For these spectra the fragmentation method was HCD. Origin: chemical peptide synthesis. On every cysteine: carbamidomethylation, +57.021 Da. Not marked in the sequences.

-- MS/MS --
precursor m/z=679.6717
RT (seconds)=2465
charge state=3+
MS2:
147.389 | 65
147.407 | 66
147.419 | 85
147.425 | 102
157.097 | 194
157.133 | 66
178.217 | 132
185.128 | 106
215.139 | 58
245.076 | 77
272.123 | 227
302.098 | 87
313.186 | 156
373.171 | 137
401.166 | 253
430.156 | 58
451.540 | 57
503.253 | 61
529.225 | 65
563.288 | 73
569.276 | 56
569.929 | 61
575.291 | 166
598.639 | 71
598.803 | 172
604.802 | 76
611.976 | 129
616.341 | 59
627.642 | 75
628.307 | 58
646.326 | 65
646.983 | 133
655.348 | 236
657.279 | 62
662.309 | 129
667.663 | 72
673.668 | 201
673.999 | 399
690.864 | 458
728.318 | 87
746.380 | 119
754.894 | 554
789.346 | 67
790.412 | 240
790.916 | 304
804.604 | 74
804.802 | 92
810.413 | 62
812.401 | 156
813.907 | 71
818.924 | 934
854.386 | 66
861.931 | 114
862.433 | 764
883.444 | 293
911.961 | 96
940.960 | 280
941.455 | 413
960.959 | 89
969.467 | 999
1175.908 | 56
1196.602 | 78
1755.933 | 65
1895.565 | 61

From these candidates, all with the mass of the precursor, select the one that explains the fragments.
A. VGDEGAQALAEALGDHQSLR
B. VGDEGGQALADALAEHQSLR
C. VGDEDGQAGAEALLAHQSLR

(A)
The number of matched b and y ions is 18 for A, 8 for B and 7 for C.

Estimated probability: 99%
Assignments: 157.097 [b2] | 157.133 [internal-AL-CO] | 185.128 [internal-AL] | 245.076 [internal-DE] | 272.123 [b3] | 302.098 [internal-GDE] | 313.186 [internal-QAL] | 373.171 [a4] | 401.166 [b4] | 529.225 [b6] | 563.288 [y10++] | 598.803 [y11++] | 627.642 [y18+++] | 655.348 [y12++] | 657.279 [b7] | 673.668 [p-H2O+++] | 673.999 [p-NH3+++] | 690.864 [y13++] | 728.318 [b8] | 746.380 [y14-NH3++] | 754.894 [y14++] | 790.412 [y15++] | 790.916 [y15++ iso1] | 810.413 [y16-NH3++] | 812.401 [y7] | 818.924 [y16++] | 883.444 [y17++] | 940.960 [y18++] | 941.455 [y18++ iso1] | 960.959 [y19-NH3++] | 969.467 [y19++] | 1196.602 [y11]